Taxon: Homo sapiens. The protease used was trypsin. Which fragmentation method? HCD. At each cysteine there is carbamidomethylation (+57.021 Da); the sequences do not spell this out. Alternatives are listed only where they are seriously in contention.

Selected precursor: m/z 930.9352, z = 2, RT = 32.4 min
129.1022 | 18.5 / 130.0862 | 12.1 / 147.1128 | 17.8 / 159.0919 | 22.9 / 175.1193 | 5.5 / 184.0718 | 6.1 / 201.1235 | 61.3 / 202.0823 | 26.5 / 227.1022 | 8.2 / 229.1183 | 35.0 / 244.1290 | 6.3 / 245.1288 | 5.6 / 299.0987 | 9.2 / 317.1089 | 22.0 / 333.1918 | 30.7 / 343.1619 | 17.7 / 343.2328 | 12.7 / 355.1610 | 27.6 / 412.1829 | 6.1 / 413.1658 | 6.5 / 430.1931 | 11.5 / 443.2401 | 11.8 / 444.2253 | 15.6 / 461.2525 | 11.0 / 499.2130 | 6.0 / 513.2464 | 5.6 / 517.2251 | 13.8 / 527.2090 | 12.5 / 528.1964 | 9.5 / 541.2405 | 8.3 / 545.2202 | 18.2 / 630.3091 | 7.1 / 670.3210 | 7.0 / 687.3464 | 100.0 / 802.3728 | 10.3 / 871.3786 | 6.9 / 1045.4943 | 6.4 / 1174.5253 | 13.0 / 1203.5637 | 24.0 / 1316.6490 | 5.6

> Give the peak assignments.
147.1128 y1; 333.1918 y2; 461.2525 y3; 687.3464 y5; 802.3728 y6; 1045.4943 y8; 1203.5637 y10; 1316.6490 y11; 229.1183 b2; 343.1619 b3; 430.1931 b4; 545.2202 b5; 1174.5253 b11; 129.1022 y1-H2O; 130.0862 y1-NH3; 443.2401 y3-H2O; 444.2253 y3-NH3; 670.3210 y5-NH3; 412.1829 b4-H2O; 413.1658 b4-NH3; 527.2090 b5-H2O; 528.1964 b5-NH3; 201.1235 a2; 517.2251 a5; 184.0718 int. NS-H2O; 202.0823 int. NS; 227.1022 int. PE; 244.1290 int. DK; 299.0987 int. NSD-H2O; 317.1089 int. NSD; 355.1610 int. PEQ; 541.2405 int. PEQW; 159.0919 immonium W

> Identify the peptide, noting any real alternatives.
DLNSDIGTDKDPEQWK 0.99